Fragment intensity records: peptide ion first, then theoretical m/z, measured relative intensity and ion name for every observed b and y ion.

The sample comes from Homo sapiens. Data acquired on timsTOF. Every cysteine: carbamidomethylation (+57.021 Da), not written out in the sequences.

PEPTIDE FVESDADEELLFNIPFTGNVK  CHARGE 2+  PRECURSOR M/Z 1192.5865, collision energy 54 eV
417.246 34 y4
518.293 32 y5
762.414 100 y7
764.310 15 b7
875.499 61 y8
893.352 30 b8
989.541 30 y9
1022.395 7 b9
1135.479 7 b10
1136.610 46 y10
1248.563 46 b11
1249.694 19 y11

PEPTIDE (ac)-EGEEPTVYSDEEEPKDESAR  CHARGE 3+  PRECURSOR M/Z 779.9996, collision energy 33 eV
333.188 17 y3
401.706 63 y7++
462.231 20 y4
530.749 40 y9++
577.258 18 y5
595.270 32 y10++
652.784 21 y11++
696.300 34 y12++
705.353 19 y6
777.831 40 y13++
802.405 58 y7
827.366 33 y14++
877.889 27 y15++
926.416 100 y16++
931.448 14 y8
938.884 13 b16++
990.937 30 y17++
1003.405 27 b17++
1046.921 15 b18++
1055.458 25 y18++
1060.491 24 y9
1189.533 4 y10
1304.560 21 y11
1391.592 16 y12
1554.655 19 y13

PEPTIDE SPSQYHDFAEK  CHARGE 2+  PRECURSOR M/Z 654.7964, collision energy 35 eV
272.124 40 b3
276.155 60 y2
347.193 49 y3
494.261 100 y4
563.246 83 b5
609.288 98 y5
700.305 9 b6
746.347 75 y6
815.332 68 b7
909.410 43 y7
962.400 8 b8
1033.437 42 b9
1037.469 28 y8
1124.501 41 y9
1162.480 45 b10

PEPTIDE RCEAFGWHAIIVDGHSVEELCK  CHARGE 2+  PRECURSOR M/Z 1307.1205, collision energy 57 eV
420.228 14 y3
517.219 100 b4
549.270 59 y4
777.381 57 y6
864.413 73 y7
907.388 44 b7
1044.447 33 b8
1058.494 81 y9
1385.673 54 y12

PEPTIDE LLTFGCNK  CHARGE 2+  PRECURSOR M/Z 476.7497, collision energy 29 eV
261.156 60 y2
421.186 43 y3
478.208 45 y4
625.276 34 y5
726.324 100 y6
839.408 16 y7

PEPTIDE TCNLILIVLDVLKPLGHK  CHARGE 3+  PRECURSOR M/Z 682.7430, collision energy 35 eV
262.086 51 b2
376.129 65 b3
489.213 33 b4
503.806 67 y9++
551.330 45 y5
560.348 100 y10++
609.882 68 y11++
666.424 65 y12++
679.425 17 y6
722.966 54 y13++
779.508 76 y14++
792.509 46 y7
853.518 50 b15++
893.072 85 y16++
1006.604 32 y9
1119.688 42 y10
1218.757 56 y11
1331.841 20 y12

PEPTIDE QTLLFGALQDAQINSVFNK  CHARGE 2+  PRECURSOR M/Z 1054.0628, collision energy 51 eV
343.198 39 b3
408.224 62 y3
456.282 68 b4
507.293 45 y4
594.325 32 y5
603.350 69 b5
708.367 100 y6
731.409 69 b7
821.452 30 y7
949.510 44 y8
972.551 39 b9
1020.547 59 y9
1135.574 64 y10
1158.615 21 b11
1263.633 6 y11
1376.717 43 y12
1504.775 21 y14

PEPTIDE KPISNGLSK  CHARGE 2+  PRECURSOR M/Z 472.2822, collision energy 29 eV
226.155 45 b2
404.250 76 y4
540.314 67 b5
597.336 83 b6
605.325 73 y6
718.409 53 y7
797.452 47 b8
815.462 100 y8

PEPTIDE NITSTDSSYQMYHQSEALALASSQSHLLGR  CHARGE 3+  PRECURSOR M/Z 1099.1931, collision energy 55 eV
416.214 100 b4
458.309 45 y4
492.765 75 y9++
682.399 88 y6
719.321 22 b7
984.522 20 y9
1055.559 32 y10
1100.052 15 y20++
1168.643 43 y11
1228.515 58 b11
1534.723 57 y28++

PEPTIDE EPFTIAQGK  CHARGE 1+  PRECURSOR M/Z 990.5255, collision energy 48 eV
332.193 42 y3
516.314 100 y5
617.362 51 y6
659.340 42 b6
787.398 73 b7
844.420 22 b8
861.483 50 y8

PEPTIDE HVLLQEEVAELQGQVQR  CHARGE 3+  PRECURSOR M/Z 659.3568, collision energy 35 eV
303.178 5 y2
350.219 21 b3
402.246 30 y3
425.227 44 b7++
463.303 67 b4
474.761 100 b8++
510.280 64 b9++
530.305 57 y4
564.312 36 y10++
587.326 76 y5
591.361 50 b5
628.833 42 y11++
631.343 19 b11++
715.385 69 y6
720.404 26 b6
723.883 35 b13++
828.469 26 y7
849.446 35 b7
870.468 6 y15++
901.476 24 b16++
948.515 44 b8
957.511 6 y8
1019.552 12 b9
1028.548 45 y9
1127.617 18 y10
1148.595 86 b10
1256.659 18 y11

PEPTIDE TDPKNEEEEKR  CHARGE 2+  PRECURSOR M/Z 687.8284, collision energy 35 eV
685.315 18 b6
690.342 66 y5
819.384 29 y6
933.427 100 y7
1061.522 34 y8
1158.575 70 y9

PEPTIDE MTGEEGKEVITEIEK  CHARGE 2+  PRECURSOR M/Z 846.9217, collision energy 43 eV
233.095 63 b2
276.155 77 y2
389.239 90 y3
419.159 100 b4
518.282 86 y4
548.202 66 b5
619.330 56 y5
732.414 85 y6
733.319 75 b7
831.482 89 y7
862.361 65 b8
960.525 12 y8
961.430 34 b9
1074.514 43 b10
1145.641 20 y10
1175.561 96 b11
1304.604 22 b12